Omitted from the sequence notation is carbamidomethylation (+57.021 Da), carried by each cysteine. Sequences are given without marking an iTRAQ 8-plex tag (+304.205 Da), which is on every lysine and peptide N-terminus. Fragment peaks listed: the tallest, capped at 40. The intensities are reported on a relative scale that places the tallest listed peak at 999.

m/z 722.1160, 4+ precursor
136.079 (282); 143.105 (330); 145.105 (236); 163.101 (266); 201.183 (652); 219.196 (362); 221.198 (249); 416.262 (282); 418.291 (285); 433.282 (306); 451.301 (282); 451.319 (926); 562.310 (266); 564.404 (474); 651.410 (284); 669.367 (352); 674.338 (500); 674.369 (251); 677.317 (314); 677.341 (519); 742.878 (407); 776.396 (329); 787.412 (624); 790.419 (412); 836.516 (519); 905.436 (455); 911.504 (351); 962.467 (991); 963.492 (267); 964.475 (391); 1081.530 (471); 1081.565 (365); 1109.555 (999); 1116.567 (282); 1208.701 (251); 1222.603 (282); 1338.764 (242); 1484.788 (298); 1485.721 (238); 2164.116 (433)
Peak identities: y3 (416.262); b1 (418.291); b9++ (669.367); y5 (674.338); b10++ (742.878); y6 (787.412); b11-H2O++ (790.419); b5 (911.504); b8 (1208.701); b10 (1484.788)
Best match: IQVEHPVTEM[Oxidation]ISSVDLIEEQIR
P(correct): 90%
PTMs: oxidation on M10
Elemental formula: C118[13C]7H209N32[15N]O42S
Calculated mass: 2884.5159 Da
Cleavages seen: 8 of 21
Measured neutral mass: 2884.435 Da

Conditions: Sample species: Arachis hypogaea. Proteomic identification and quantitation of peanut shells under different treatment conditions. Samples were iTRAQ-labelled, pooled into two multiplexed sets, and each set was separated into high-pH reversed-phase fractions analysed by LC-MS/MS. enzyme=trypsin. The instrument was TripleTOF 5600.